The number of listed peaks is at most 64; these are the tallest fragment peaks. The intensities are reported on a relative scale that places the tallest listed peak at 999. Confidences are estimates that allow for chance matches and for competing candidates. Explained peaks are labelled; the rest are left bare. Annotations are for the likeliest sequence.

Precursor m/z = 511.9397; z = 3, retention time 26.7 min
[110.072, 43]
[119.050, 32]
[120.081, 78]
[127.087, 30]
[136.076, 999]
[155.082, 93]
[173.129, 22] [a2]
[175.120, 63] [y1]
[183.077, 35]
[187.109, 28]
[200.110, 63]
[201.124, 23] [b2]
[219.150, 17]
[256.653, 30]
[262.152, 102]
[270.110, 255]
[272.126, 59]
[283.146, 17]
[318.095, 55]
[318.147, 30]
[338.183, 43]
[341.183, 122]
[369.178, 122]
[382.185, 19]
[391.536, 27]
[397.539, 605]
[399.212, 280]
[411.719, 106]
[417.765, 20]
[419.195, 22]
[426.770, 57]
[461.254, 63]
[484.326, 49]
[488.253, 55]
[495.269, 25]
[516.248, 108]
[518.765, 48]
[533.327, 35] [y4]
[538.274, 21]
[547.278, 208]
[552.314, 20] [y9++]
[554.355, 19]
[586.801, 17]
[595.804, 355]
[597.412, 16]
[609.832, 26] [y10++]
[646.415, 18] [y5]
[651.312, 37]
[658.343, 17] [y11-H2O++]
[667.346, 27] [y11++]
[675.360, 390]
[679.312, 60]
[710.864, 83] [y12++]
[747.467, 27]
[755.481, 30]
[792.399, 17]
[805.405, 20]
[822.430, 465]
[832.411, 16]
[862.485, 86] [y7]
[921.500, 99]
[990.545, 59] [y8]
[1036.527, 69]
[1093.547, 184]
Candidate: ISDDLQDTIMKVR [90%]
Elemental formula: C64H112N18O23S
Theoretical neutral mass: 1532.7868 Da
Bond coverage: 9 of 12
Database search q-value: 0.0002
Protein match: histidine kinase (C3Y92_05210, A0A4V0YQL0)
Location: 650-662
Neutral mass: 1532.797 Da

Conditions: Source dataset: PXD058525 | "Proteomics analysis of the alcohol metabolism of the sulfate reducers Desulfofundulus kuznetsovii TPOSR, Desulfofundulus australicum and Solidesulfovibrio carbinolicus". Conditions of this sample: material: cells; genotype: wild type; treatment: electron donor: ethanol; dose: 20 mM; medium: sulfate basal medium with cobalt and vitamin B12; time: mid-exponential phase. Protease for the digest: trypsin. Spectra were recorded on Orbitrap Exploris 480 using HCD fragmentation.